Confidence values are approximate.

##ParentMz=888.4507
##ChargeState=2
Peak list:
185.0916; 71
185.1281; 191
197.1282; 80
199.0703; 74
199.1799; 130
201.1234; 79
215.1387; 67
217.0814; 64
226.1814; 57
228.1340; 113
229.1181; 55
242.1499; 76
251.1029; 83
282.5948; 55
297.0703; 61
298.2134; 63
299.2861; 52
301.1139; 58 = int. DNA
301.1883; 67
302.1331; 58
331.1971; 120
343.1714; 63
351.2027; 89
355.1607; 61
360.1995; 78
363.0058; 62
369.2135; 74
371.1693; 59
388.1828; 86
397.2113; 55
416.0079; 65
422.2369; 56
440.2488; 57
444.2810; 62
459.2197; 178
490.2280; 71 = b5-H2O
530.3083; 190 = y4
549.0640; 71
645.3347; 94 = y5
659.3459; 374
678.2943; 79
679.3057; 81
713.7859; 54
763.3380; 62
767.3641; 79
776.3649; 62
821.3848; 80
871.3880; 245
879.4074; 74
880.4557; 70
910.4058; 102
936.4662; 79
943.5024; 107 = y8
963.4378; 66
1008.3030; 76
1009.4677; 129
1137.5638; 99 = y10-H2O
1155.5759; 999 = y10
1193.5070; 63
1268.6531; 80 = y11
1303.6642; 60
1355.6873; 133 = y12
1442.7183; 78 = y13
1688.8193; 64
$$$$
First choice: VAYSSLPDNAIDHFVK
ID confidence: fairly high, 90%
PTMs: none; Chemical formula: C81H122N20O25; Theoretical neutral mass: 1774.8890 Da; Precursor mass error: -1.2 ppm; Bonds covered: 7 of 15; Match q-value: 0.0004; Residues the ladder does not order: V1-Y3, P7-D8, N9-I11, H13-K16

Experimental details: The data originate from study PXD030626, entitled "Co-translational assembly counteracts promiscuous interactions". The biological material was derived from Saccharomyces cerevisiae. Conditions of this sample: material: affinity pull-down eluate. The proteins underwent trypsin digestion. MS used: Orbitrap Fusion Lumos. Peaks come from MaxQuant's processed lists, in which most multiply charged fragments are given as 1+.